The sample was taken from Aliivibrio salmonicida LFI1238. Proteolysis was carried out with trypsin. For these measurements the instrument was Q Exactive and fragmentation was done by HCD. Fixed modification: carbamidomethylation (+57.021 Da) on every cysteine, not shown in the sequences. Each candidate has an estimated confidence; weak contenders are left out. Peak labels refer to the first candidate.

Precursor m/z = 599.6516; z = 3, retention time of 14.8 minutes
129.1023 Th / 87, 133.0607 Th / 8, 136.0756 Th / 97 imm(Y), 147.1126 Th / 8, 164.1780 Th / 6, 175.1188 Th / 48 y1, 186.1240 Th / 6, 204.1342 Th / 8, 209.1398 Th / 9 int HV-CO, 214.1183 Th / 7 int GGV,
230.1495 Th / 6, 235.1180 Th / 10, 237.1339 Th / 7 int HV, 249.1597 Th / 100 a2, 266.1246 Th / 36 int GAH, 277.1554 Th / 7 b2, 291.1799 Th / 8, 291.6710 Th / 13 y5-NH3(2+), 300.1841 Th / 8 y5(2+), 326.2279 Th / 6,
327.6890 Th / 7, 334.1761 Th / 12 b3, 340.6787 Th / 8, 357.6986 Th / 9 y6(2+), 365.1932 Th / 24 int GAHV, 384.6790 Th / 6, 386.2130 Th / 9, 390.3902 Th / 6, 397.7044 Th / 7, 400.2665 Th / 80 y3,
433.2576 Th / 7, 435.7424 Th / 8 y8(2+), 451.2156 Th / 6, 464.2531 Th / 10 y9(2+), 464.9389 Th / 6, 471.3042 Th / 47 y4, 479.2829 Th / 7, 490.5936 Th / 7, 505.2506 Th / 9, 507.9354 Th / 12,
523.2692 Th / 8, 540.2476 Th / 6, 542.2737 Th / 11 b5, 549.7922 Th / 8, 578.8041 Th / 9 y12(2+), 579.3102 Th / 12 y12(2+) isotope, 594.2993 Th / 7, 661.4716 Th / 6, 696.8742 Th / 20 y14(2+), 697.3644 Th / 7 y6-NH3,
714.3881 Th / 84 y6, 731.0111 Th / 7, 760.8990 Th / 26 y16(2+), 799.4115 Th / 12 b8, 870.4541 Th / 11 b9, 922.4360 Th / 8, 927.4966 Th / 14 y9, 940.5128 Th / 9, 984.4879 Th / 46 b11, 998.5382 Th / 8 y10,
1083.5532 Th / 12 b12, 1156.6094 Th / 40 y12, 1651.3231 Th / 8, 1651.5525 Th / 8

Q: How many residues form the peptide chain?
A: 18 residues.

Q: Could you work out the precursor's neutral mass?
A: 1795.933 Da, calculated as (m/z − 1.00728) × 3.

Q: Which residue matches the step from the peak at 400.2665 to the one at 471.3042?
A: Delta = 71.0377; match: alanine (A) (residue mass 71.0371).

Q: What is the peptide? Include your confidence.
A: YIGAHVSAAGGVDQAPKR
Reliability: 99%